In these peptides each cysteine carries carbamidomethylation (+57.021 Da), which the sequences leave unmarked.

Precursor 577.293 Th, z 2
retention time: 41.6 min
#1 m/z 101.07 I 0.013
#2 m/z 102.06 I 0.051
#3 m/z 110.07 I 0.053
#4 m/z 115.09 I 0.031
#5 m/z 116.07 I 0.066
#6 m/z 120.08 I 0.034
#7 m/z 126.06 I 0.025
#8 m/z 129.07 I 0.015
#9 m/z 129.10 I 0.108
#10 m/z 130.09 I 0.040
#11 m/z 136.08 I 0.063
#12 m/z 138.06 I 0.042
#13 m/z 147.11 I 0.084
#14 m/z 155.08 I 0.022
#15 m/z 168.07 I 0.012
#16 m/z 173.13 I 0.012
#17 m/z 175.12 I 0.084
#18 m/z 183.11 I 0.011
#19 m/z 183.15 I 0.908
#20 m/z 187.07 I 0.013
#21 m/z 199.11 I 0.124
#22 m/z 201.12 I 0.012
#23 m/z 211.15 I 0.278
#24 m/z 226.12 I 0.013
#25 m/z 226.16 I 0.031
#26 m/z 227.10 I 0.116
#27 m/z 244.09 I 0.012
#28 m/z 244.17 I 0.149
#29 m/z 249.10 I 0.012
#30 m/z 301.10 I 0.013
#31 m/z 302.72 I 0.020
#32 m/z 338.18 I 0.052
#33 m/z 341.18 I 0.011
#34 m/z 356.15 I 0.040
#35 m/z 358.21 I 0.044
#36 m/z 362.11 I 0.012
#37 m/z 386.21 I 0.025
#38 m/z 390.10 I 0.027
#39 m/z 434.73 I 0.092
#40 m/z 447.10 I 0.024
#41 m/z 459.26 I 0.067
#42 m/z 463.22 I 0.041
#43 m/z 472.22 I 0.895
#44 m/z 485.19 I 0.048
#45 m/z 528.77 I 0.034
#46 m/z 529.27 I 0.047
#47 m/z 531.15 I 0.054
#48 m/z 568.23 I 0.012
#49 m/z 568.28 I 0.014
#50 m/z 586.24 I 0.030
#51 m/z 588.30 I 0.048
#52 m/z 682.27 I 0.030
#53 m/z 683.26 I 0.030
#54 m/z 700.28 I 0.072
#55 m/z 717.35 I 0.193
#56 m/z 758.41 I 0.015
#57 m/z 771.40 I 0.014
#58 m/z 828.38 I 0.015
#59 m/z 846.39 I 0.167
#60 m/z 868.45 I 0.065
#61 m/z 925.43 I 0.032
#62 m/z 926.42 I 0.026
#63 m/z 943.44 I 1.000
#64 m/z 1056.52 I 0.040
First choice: PLPEEETNPK
Assignment confidence: 0.99
Formula: C50H80N12O19; Intensity explained: 81%; Protein's organism: Homo sapiens; Order taken from the database: none
Peak annotations:
| m/z | ion |
|---|---|
| 943.44 | y8 |
| 183.15 | a2 |
| 472.22 | y8^2 |
| 211.15 | b2 |
| 717.35 | y6 |
| 846.39 | y7 |
| 244.17 | y2 |
| 199.11 | internal-PE-28 |
| 227.10 | internal-PE |
| 129.10 | y1-18 |
| 147.11 | y1 |
| 700.28 | internal-PEEETN |
| 459.26 | y4 |
| 102.06 | imm(E) |
| 588.30 | y5 |
| 485.19 | internal-PEEE |
| 358.21 | y3 |
| 463.22 | y8-18^2 |
| 130.09 | y1-17 |
| 1056.52 | y9 |
| 356.15 | internal-PEE |
| 528.77 | y9^2 |
| 925.43 | y8-18 |
| 226.16 | y2-18 |
| 586.24 | internal-PEEET |
| 926.42 | y8-17 |
| 828.38 | y7-18 |
| 341.18 | y3-17 |

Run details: The sample comes from Homo sapiens. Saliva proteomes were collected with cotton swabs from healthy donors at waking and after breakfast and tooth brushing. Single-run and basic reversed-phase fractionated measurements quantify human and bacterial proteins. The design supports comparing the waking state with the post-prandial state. Conditions of this sample: material: saliva; clinical group: healthy; fraction: 5. How were the ions fragmented? By HCD.